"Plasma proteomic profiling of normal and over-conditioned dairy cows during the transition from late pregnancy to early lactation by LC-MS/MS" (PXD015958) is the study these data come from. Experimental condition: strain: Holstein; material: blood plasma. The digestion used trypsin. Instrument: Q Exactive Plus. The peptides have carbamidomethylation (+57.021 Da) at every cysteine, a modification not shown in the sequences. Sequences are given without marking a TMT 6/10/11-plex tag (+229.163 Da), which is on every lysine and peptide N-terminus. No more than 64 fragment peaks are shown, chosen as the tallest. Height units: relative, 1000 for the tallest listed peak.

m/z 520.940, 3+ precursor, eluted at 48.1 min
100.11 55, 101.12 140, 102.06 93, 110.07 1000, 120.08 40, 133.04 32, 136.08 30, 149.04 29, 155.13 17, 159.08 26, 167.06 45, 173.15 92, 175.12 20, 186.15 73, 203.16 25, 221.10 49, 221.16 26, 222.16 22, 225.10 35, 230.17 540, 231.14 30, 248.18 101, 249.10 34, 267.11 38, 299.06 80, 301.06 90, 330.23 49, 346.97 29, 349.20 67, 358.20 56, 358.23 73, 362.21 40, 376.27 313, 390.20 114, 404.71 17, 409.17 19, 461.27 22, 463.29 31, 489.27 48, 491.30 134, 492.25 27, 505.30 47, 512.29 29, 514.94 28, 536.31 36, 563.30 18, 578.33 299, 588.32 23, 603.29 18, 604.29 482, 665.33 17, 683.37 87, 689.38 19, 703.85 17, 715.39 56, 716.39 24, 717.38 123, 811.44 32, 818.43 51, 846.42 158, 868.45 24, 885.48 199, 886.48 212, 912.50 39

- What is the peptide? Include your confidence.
  CVDLEHSDK (99%)

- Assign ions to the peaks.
  immonium H at 110.07 | whole tag at 230.17 | b3 at 604.29 | y1 at 376.27 | y3 at 578.33 | b5 at 846.42 | y2 at 491.30 | b4 at 717.38 | b1 at 390.20 | immonium E at 102.06 | y4-H2O++ at 349.20 | y4++ at 358.20 | y4 at 715.39 | a5 at 818.43 | b2 at 489.27 | a1 at 362.21 | internal EH at 267.11 | internal HS at 225.10 | internal EH-H2O at 249.10 | immonium C(cam) at 133.04 | precursor-H2O+++ at 514.94 | b6++ at 492.25 | a2 at 461.27 | a4 at 689.38

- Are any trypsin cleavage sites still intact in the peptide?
  No.

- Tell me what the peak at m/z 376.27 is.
  The peak at m/z 376.27 is assigned to y1, which represents the last residue (K), charge 1+.

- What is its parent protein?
  Complement component C9 (C9, Q3MHN2), residues 252 to 260.